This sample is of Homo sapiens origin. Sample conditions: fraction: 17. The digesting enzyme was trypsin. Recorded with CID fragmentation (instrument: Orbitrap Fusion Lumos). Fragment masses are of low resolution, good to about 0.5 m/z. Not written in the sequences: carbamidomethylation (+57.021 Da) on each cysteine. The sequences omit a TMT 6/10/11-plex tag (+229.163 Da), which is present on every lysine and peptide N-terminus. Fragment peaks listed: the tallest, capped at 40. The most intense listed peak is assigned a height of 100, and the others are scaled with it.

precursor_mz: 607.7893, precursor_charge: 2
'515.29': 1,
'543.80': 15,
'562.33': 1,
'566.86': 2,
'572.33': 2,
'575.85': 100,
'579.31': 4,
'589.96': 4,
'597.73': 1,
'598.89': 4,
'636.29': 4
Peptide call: SM[Oxidation]DNM[Oxidation]TVR, 0.60 / something unlisted, 0.40
Peak assignments: b3 579.31, parent-18(2+) 598.89, y5 636.29